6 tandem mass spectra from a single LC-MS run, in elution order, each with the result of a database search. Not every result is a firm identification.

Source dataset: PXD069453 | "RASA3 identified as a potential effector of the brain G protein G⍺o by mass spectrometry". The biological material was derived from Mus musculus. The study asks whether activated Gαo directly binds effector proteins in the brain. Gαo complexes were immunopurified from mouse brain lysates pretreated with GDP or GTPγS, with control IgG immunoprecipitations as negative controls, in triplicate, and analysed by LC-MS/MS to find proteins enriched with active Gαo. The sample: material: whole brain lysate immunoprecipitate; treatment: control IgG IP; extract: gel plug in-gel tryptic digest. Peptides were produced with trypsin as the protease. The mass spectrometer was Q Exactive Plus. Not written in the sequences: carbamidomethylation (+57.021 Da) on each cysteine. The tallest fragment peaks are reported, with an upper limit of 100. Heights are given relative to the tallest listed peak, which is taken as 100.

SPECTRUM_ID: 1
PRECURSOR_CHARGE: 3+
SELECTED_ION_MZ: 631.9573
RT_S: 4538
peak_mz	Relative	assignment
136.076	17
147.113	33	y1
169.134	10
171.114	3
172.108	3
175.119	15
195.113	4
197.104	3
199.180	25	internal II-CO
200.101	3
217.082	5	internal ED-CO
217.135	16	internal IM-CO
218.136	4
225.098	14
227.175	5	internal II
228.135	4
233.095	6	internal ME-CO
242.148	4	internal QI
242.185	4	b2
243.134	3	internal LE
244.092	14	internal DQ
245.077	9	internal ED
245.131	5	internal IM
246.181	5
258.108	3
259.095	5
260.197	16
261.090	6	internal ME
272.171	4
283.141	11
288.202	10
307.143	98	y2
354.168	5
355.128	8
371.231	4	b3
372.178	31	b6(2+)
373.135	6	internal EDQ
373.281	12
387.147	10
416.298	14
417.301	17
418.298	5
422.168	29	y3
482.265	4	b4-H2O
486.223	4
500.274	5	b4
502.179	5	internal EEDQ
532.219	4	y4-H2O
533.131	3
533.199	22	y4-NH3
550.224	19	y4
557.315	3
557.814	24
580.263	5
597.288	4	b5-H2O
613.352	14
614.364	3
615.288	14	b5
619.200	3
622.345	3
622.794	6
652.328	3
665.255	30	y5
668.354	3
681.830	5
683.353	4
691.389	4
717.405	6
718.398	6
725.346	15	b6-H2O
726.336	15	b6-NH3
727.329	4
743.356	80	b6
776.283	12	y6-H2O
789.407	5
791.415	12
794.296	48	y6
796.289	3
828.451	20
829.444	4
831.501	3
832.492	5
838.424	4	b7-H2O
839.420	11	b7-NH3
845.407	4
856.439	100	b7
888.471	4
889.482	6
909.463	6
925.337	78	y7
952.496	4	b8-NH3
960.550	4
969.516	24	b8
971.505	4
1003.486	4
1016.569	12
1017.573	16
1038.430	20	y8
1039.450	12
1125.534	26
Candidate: KLEEDQIIMEDQN[+0.9840]CK (confidence 0.99)
PTMs: deamidation on N13; Formula: C77H128N20O31S2; Intensity explained: 64%; Protein match: Myosin-9 (Myh9, Q8VDD5); Protein's organism: Mus musculus

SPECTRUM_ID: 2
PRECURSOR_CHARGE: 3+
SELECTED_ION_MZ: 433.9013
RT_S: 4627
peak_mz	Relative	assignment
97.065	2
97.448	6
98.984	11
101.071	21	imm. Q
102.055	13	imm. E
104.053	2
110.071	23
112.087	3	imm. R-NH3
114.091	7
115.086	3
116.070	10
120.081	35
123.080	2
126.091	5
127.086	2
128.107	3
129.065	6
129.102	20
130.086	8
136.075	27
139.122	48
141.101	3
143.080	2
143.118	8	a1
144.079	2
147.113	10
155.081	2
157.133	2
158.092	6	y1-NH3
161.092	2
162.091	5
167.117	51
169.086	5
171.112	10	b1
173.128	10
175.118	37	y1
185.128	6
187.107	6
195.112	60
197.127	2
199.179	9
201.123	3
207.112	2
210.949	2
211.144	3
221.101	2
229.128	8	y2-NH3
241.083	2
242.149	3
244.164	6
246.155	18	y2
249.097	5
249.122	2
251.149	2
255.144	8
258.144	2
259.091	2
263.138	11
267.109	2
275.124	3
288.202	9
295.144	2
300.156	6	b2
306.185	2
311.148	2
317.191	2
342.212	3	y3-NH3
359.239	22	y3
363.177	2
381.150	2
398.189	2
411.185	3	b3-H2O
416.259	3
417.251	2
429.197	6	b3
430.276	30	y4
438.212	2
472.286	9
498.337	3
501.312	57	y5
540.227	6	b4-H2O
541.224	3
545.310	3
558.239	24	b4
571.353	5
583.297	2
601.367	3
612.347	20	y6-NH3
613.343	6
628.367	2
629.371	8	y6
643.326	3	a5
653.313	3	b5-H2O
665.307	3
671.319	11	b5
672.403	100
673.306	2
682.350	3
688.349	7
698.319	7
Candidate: [+42.0106]-KEEELQAALAR (confidence 0.65); or K[+42.0106]EEELQAALAR (confidence 0.15)
Too few site-determining ions to place the modification firmly.

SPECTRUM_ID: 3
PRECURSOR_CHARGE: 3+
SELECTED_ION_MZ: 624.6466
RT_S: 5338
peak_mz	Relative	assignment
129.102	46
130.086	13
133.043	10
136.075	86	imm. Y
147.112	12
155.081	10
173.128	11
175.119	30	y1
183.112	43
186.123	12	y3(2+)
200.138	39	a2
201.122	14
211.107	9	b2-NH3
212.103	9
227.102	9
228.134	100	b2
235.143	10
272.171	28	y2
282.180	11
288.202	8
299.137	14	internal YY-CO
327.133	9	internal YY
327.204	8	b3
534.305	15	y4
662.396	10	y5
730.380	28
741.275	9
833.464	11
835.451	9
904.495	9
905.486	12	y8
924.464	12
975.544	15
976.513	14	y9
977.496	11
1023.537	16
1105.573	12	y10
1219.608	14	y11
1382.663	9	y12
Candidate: INVYYNEAT[+27.9949]GGKYVPR (confidence 0.85)
PTMs: formylation on T9; Formula: C85H126N22O26; Intensity explained: 57%; Protein match: Tubulin beta-4B chain (Tubb4b, P68372); Protein's organism: Mus musculus

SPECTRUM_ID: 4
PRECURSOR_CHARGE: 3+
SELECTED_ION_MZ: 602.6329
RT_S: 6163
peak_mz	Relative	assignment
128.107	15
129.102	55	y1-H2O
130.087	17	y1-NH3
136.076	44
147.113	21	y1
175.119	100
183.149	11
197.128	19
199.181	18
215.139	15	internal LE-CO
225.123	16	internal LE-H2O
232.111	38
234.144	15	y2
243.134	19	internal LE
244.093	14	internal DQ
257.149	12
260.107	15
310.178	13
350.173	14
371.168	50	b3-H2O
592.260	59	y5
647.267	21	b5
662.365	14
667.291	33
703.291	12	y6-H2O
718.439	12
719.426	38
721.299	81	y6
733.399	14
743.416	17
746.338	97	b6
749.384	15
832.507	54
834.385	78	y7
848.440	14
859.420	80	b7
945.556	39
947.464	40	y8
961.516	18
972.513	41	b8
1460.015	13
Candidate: KMEEEVLLLEDQN[+0.9840]SK (confidence 0.65); or KMEEEVLLLEDQ[+0.9840]NSK (confidence 0.30)
Too few site-determining ions to place the modification firmly.
Protein match: Myosin-10 (Myh10, Q61879); Protein's organism: Mus musculus

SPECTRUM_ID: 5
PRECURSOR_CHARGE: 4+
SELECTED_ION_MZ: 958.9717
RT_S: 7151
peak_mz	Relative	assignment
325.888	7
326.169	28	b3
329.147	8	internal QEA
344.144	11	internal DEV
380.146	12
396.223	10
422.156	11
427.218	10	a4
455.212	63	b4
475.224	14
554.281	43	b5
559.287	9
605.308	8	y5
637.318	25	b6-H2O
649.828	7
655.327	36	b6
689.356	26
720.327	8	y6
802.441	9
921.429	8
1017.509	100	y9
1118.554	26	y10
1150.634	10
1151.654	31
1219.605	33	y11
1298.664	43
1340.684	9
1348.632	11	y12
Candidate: [+26.0157]-ALDEVTSSQPPPPPPPPPPTQEAQETTPSLDEELSK (confidence 0.40)

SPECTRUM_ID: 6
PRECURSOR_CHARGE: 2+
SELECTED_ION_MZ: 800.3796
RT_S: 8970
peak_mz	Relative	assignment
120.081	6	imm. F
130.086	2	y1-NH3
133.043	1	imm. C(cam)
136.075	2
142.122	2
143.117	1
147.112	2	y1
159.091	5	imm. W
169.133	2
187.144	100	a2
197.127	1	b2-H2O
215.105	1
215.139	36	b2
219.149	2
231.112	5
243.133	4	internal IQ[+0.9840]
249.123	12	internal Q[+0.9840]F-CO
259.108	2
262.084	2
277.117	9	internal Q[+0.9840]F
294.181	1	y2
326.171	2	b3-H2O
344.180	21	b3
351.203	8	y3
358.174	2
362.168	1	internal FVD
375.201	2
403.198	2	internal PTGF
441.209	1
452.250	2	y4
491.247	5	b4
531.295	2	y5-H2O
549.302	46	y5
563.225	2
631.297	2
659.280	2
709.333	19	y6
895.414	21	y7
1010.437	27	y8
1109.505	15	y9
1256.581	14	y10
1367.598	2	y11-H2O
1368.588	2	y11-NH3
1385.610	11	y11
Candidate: TIQ[+0.9840]FVDWCPTGFK (confidence 0.99)
PTMs: deamidation on Q3; Formula: C75H106N16O21S; Intensity explained: 93%